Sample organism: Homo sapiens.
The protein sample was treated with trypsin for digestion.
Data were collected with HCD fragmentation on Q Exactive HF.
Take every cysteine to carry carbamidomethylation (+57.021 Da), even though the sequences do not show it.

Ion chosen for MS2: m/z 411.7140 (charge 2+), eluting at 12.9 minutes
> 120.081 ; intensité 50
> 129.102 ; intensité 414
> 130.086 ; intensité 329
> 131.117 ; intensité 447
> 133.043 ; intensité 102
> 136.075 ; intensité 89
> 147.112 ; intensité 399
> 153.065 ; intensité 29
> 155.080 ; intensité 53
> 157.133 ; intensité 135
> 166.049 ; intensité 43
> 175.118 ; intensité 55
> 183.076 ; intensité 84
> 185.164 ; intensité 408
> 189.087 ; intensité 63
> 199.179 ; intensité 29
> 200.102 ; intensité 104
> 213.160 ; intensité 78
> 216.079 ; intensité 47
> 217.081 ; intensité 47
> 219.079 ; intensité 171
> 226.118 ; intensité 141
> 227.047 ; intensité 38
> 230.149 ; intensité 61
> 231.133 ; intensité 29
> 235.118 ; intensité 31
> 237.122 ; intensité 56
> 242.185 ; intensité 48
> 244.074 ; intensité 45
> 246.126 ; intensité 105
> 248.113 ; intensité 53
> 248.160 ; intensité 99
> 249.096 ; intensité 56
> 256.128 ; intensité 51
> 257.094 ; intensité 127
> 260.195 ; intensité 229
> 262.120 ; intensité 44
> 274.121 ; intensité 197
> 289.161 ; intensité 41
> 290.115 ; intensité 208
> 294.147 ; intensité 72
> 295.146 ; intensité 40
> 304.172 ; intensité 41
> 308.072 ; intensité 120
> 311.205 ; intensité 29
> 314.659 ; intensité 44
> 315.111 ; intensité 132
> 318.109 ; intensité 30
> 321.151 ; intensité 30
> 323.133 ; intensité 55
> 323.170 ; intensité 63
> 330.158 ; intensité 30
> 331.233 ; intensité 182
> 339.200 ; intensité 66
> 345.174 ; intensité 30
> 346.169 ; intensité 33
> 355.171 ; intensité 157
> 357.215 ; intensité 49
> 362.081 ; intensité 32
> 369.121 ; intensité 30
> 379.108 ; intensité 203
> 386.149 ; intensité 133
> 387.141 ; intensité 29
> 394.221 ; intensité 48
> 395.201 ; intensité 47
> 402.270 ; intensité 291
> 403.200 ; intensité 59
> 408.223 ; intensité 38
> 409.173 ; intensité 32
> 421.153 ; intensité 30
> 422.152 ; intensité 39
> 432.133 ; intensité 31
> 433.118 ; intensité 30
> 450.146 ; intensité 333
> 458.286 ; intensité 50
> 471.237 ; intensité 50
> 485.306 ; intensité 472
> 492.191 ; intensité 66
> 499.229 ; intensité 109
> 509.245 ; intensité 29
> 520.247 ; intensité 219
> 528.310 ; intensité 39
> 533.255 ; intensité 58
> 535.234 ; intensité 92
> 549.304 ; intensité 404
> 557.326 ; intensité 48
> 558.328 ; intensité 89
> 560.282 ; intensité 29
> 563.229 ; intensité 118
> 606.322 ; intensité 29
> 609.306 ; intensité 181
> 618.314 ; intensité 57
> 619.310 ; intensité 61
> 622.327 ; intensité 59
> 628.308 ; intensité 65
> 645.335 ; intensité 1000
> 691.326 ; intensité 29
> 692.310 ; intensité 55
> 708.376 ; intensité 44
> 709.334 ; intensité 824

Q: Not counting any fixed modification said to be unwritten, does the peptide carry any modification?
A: Yes, report oxidation on M3.

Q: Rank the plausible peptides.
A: LCM(ox)AALK
Match probability: 0.99

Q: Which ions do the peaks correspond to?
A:
129.102  y1-H2O
130.086  y1-NH3
133.043  imm. C(cam)
147.112  y1
242.185  y2-H2O
246.126  a2
260.195  y2
274.121  b2
290.115  int(M(ox)AA)
323.170  y6-CH4SO++
331.233  y3
355.171  y6++
379.108  int(CM(ox)A)
402.270  y4
403.200  prec-NH3++
421.153  b3
450.146  int(CM(ox)AA)
485.306  y5-CH4SO
492.191  b4
499.229  b5-CH4SO
535.234  a5
549.304  y5
563.229  b5
645.335  y6-CH4SO
692.310  y6-NH3
709.334  y6

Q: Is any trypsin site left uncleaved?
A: None were missed.

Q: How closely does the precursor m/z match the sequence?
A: The theoretical value, m/z 411.7142, yields a relative error of -0.6 ppm.

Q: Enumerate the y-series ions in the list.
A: y1, y2, y3, y4, y5 and y6.

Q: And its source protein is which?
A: Vitamin D-binding protein (GC, P02774), residues 121 to 127; number of other genes with the same peptide: 1.